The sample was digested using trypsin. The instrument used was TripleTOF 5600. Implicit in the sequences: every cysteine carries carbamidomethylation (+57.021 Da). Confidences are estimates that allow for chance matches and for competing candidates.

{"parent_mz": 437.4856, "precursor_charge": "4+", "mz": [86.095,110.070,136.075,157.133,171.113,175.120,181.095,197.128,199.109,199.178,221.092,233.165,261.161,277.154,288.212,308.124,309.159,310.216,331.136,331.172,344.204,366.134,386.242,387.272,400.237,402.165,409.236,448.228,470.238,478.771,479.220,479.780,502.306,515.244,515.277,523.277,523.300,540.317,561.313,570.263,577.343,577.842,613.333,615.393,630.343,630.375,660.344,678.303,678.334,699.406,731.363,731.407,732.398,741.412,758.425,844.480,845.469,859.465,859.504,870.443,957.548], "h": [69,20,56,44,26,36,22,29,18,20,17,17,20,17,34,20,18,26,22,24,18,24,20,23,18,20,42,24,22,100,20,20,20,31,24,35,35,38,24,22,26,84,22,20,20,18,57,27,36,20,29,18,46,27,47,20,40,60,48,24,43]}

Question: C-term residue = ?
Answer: Arginine [R].

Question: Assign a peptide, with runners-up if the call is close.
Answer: IAQSDYIPTQQDVLR (confidence 99%)

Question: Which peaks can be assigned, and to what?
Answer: {"175.120": "y1+", "387.272": "y3+", "502.306": "y4+", "758.425": "y6+", "859.465": "y7+", "478.771": "y8++", "515.244": "b5+", "678.303": "b6+", "613.333": "y5-NH3+", "870.443": "b8-H2O+", "157.133": "a2+", "366.134": "int. SDY", "402.165": "int. AQSD", "86.095": "imm L/I", "136.075": "imm Y"}

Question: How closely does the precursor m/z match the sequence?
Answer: Error +10.6 ppm vs. calculated m/z 437.4810.

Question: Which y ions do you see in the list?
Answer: y1, y3, y4, y6, y7 and y8.